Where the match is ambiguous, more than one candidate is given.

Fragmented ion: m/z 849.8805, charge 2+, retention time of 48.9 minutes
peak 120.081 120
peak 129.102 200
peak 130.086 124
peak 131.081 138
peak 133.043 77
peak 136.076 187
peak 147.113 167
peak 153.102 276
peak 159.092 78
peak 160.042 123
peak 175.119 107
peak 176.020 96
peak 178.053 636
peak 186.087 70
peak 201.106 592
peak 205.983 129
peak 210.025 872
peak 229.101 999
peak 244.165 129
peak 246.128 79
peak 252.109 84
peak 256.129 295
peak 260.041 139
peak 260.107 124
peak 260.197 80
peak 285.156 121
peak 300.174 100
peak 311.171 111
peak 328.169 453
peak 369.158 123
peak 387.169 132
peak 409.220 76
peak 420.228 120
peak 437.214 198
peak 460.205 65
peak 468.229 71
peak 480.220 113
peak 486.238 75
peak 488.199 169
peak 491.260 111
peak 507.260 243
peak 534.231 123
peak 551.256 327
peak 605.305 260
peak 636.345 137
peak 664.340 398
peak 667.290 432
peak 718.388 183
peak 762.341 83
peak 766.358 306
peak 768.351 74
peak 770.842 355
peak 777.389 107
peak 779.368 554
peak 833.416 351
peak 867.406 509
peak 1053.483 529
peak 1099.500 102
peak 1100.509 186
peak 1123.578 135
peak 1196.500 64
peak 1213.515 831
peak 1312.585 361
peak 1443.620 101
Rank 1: SAPMVC[Carbamidomethyl]WTVC[Carbamidomethyl]SC[Carbamidomethyl]LK [99%]
PTMs: carbamidomethylation on C6, carbamidomethylation on C10 and carbamidomethylation on C12
Calculated monoisotopic mass: 1697.7398 Da
Precursor mass error: +3.9 ppm
Matched intensity: 41%
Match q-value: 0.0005
Taxon: Homo sapiens
Cleavage: one end was not made by the enzyme
Residues the ladder does not order: S1-A2
Peak annotations: 129.102 = y1-H2O, 130.086 = y1-NH3, 131.081 = a2, 133.043 = Imm-C(cam), 147.113 = y1, 159.092 = Imm-W, 256.129 = b3, 260.197 = y2, 328.169 = int. PMV, 369.158 = b4-H2O, 387.169 = b4, 420.228 = y3, 468.229 = b5-H2O, 486.238 = b5, 488.199 = int. PMVC[Carbamidomethyl], 507.260 = y4, 667.290 = y5, 766.358 = y6, 770.842 = y12(2+), 867.406 = y7, 1053.483 = y8, 1196.500 = y9-NH3, 1213.515 = y9, 1312.585 = y10, 1443.620 = y11

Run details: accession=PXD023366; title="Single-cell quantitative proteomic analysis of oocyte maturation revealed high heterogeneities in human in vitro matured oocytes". organism=Homo sapiens. The sample: material: oocyte (single cell); time: metaphase II; treatment: in vitro maturation. The proteins had been digested by trypsin. Instrument = Q Exactive HF; fragmentation = HCD.